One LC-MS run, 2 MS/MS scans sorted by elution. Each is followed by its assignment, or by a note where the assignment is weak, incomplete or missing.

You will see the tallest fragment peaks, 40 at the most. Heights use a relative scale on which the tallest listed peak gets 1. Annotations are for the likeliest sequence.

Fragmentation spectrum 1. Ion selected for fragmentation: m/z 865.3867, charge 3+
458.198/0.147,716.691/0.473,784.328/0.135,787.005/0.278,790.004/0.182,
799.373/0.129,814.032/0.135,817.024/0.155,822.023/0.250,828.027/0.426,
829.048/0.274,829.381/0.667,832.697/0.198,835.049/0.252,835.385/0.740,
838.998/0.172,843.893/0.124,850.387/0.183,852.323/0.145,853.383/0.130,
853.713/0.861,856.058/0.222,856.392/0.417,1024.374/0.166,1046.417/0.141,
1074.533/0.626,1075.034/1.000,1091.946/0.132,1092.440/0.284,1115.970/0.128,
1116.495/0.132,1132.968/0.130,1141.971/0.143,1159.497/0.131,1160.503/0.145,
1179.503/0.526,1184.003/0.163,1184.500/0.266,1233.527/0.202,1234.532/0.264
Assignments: no ion series assigned
Assignment: unassigned

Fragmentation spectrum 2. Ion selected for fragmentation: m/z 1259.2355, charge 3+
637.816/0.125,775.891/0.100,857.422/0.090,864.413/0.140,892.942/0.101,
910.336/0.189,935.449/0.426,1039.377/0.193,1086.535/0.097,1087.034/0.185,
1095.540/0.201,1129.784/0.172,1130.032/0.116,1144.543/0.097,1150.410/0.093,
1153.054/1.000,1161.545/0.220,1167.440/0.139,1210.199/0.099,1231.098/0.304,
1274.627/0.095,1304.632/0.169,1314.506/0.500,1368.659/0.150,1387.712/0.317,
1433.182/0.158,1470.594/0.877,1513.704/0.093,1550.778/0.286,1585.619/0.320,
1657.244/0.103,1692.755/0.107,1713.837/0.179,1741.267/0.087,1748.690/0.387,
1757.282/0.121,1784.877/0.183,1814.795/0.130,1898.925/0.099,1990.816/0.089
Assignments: 910.336 -> y7; 1039.377 -> y8; 1167.440 -> y9; 1314.506 -> y10; 1470.594 -> y12; 1585.619 -> y13; 1748.690 -> y14; 1990.816 -> y16; 1741.267 -> y28 2+; 864.413 -> b6; 935.449 -> b7; 1161.545 -> b9; 1274.627 -> b10; 637.816 -> b10 2+; 1387.712 -> b11; 1550.778 -> b12; 775.891 -> b12 2+; 1713.837 -> b13; 857.422 -> b13 2+; 1784.877 -> b14; 892.942 -> b14 2+; 1898.925 -> b15; 1095.540 -> b17 2+; 1153.054 -> b18 2+; 1231.098 -> b20 2+; 1304.632 -> b21 2+; 1368.659 -> b22 2+; 1433.182 -> b23 2+; 1657.244 -> b26 2+; 1692.755 -> b27 2+; 1757.282 -> b28 2+; 1814.795 -> b29 2+; 1150.410 -> y9-NH3; 1086.535 -> b17-H2O 2+; 1087.034 -> b17-NH3 2+
Assignment: RHPYFYAPELLYYANKYN(+0.98)GVFQEC(+57.02)C(+57.02)QAEDK isolated at M+1
Assignment confidence: 0.90
Runners-up: none in contention

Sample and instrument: The analysed material came from Homo sapiens. The study characterises the regulation and substrates of the secreted protease ADAMTS8 and compares it with ADAMTS1, 4 and 5. Recombinant osteopontin was digested in vitro with purified ADAMTS8 for 2 h or 24 h, and the cleavage products were analysed by LC-MS/MS to map cleavage sites using semi-tryptic peptides. In vitro digests were reduced, alkylated and trypsin-digested in urea, then desalted on C18 Sep-Pak. Analysed by nano-LC C18 90-min gradient on an Orbitrap Fusion Lumos with data-dependent CID ion-trap MS/MS, label-free. The sample: material: recombinant osteopontin in vitro digest; treatment: ADAMTS8 digestion. Protease: trypsin. Spectra were acquired by CID fragmentation; the instrument was Orbitrap Fusion Lumos.